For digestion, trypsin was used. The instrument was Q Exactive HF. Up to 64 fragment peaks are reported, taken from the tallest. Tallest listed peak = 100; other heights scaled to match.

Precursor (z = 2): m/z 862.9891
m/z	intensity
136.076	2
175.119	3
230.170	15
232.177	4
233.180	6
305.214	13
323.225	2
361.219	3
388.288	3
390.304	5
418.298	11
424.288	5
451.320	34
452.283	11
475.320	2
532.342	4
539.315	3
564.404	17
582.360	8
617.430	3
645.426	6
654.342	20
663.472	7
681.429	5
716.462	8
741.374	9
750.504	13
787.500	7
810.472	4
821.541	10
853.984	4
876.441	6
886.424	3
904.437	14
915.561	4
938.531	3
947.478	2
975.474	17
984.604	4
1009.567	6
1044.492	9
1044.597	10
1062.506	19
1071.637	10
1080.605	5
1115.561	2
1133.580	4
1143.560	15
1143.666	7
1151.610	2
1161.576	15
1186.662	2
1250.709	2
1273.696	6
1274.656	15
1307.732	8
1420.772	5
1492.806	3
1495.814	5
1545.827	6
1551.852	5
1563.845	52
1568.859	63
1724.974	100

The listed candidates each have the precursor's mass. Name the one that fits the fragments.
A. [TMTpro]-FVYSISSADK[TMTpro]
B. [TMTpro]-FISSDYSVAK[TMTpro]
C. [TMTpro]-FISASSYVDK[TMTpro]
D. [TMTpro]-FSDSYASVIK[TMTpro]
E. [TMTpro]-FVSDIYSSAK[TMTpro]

D.

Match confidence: 99%
Fragment matches:
ion	m/z
parent	1724.97
y1	451.32
b3	654.34
b7	1062.51
y2	564.40
b6	975.47
b8-H2O	1143.56
b9	1274.66
b8	1161.58
b5	904.44
y4	750.50
cleaved tag	305.21
b1	452.28
y7	1071.64
y5	821.54
b4	741.37
b7-H2O	1044.49
y3	663.47
y9	1273.70
a5	876.44
a1	424.29
a8	1133.58
y6	984.60
parent-H2O(2+)	853.98
b5-H2O	886.42
b2	539.32
y8	1186.66
a6	947.48
immonium Y	136.08